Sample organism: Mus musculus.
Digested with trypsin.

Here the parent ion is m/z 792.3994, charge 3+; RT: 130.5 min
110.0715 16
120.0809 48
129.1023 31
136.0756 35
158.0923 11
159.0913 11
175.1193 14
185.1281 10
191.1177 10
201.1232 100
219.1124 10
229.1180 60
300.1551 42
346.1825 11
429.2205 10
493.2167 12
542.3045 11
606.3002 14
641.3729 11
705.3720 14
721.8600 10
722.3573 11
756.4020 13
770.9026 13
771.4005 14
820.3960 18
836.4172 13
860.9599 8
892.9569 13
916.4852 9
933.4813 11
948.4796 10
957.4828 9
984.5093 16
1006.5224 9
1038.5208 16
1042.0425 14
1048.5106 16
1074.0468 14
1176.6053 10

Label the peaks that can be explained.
[(175.1193, "y1 +R"), (346.1825, "y4 +GGG"), (493.2167, "y5 +M[Oxidation]"), (606.3002, "y6 +I"), (705.3720, "y7 +V"), (820.3960, "y8 +D"), (933.4813, "y9 +I"), (1048.5106, "y10 +D"), (1176.6053, "y11 +K"), (770.9026, "y14²⁺ +HNI"), (836.4172, "y15²⁺ +M"), (892.9569, "y16²⁺ +L"), (1038.5208, "y18²⁺ +YQ"), (1074.0468, "y19²⁺ +A"), (229.1180, "b2 +DI"), (300.1551, "b3 +A"), (721.8600, "b12²⁺"), (158.0923, "y1-NH3"), (429.2205, "y5-CH4SO"), (542.3045, "y6-CH4SO"), (641.3729, "y7-CH4SO"), (756.4020, "y8-CH4SO"), (984.5093, "y10-CH4SO"), (860.9599, "y16-CH4SO²⁺"), (948.4796, "y17-NH3²⁺"), (1006.5224, "y18-CH4SO²⁺"), (1042.0425, "y19-CH4SO²⁺"), (201.1232, "a2"), (185.1281, "IA internal"), (110.0715, "H immonium"), (136.0756, "Y immonium"), (722.3573, "b12²⁺ M+1"), (771.4005, "y14²⁺ M+1")]

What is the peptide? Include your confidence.
DIAYQLMHNIKDIDVIM[Oxidation]GGGR
Conf.: almost certain, 99%

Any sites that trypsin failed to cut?
1 missed: after K11.